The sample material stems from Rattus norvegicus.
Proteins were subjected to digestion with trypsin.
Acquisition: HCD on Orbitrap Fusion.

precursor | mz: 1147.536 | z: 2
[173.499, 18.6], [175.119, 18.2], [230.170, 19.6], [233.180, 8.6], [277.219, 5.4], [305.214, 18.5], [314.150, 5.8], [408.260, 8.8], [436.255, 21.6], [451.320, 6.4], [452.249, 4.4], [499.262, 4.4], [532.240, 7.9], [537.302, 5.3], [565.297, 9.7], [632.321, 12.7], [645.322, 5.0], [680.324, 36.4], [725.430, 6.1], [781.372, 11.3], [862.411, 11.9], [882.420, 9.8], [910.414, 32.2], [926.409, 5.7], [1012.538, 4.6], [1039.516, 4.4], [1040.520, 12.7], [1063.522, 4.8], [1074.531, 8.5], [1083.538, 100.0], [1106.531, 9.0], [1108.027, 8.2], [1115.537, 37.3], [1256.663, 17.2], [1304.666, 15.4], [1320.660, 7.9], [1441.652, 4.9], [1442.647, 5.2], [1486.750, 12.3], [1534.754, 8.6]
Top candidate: (+304.21)-MEDTEPFSAELLSAM(+15.99)M(+15.99)R - probable, 90%
PTMs: a TMTpro tag on the N-terminus, oxidation on M15 and oxidation on M16
Calculated mass: 2293.0601 Da
Share of listed intensity explained: 43%
Bond coverage: 7 of 16
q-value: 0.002
Source protein: Guanine nucleotide-binding protein G(o) subunit alpha (Gnao1, P59215)
Organism: Rattus norvegicus
Precursor neutral mass: 2293.057 Da
Residues the ladder does not order: P6-E10, L11-M16
Marked peaks: 175.12: y1; 436.26: b1; 565.30: b2; 680.32: b3; 781.37: b4; 910.41: b5; 1441.65: b10; 1320.66: y12-CH4SO; 408.26: a1; 537.30: a2; 882.42: a5; 1115.54: precursor-CH4SO 2+; 532.24: PFSAE internal; 645.32: PFSAEL internal; 305.21: tag ion; 1442.65: b10 13C